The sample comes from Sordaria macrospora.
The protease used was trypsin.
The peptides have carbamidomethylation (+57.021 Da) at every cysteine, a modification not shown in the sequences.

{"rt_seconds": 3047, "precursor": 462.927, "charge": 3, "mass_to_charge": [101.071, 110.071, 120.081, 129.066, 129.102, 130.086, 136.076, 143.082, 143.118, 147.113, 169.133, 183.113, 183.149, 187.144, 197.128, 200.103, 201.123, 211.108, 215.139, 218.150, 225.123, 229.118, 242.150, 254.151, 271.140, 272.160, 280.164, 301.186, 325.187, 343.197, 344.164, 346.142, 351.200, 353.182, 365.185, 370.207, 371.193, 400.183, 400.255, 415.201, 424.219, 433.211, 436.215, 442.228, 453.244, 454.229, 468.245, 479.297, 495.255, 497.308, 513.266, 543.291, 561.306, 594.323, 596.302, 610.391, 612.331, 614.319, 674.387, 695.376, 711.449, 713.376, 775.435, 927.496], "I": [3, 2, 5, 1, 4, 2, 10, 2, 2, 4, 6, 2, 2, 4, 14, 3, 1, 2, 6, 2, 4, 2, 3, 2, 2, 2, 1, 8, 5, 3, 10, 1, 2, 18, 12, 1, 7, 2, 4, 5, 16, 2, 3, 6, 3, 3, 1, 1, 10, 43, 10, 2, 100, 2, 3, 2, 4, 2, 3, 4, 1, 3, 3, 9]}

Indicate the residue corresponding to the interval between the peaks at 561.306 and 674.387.
The match is leucine or isoleucine (L/I): gap 113.081, residue mass 113.084.

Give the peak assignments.
y1 = 147.113, y2 = 218.150, y3 = 365.185, y5 = 561.306, y6 = 674.387, y7 = 775.435, b3 = 371.193, b4 = 442.228, b5 = 513.266, b6 = 612.331, b7 = 713.376, y1-H2O = 129.102, y1-NH3 = 130.086, y2-NH3 = 201.123, y3-CH4SO = 301.186, y4-CH4SO = 400.255, y5-CH4SO = 497.308, y6-CH4SO = 610.391, b2-H2O = 225.123, b3-H2O = 353.182, b4-H2O = 424.219, b5-H2O = 495.255, b6-H2O = 594.323, b7-H2O = 695.376, a2 = 215.139, a3 = 343.197, internal AA = 143.082, internal PV-CO = 169.133, internal PV = 197.128, internal QA = 200.103, internal IQ = 242.150, internal AVT-H2O = 254.151, internal QAA = 271.140, internal AVT = 272.160, internal PVM(ox) = 344.164, internal QAAV = 370.207, internal PVM(ox)A = 415.201, imm(Q) = 101.071

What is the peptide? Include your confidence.
EIQAAVTIPVM(ox)AK (prob. 99%)

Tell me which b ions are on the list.
b3, b4, b5, b6 and b7.

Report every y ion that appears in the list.
y1, y2, y3, y5, y6 and y7.